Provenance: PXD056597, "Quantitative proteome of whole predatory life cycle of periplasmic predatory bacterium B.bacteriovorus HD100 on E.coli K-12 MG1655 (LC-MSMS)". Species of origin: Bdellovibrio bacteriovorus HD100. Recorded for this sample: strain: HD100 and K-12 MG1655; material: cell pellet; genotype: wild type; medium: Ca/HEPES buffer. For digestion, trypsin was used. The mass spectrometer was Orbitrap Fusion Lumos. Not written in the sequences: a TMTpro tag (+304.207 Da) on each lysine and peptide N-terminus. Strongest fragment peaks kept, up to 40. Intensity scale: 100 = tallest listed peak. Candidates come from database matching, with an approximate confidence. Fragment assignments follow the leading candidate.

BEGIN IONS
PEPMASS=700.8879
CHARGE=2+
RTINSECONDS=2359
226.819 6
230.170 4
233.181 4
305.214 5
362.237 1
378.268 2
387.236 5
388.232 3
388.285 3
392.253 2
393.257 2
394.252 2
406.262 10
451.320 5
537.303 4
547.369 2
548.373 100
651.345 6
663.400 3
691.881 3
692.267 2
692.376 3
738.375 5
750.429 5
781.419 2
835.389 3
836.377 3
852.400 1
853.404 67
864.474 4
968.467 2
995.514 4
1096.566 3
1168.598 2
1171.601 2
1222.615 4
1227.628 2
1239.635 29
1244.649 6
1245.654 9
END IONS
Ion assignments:
y1 +K: 451.320
y2 +P: 548.373
y3 +D: 663.400
y4 +S: 750.429
y5 +N: 864.474
y6 +M: 995.514
b1 +T: 406.262
b2 +M: 537.303
b3 +N: 651.345
b4 +S: 738.375
b5 +D: 853.404
b5-H2O: 835.389
b5-NH3: 836.377
a1: 378.268
parent-H2O²⁺: 691.881
parent-NH3²⁺: 692.376
tag ion: 305.214
Rank 1: TMNSDPK [0.99]
Molecular formula: C47[13C]14H103N11[15N]4O19S
Theoretical neutral mass: 1399.7626 Da
Backbone bonds with an ion: 6 of 6
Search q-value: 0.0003
From protein: Uncharacterized protein (Bd2932, Q6MJ51)
Taxon: Bdellovibrio bacteriovorus
Neutral mass: 1399.761 Da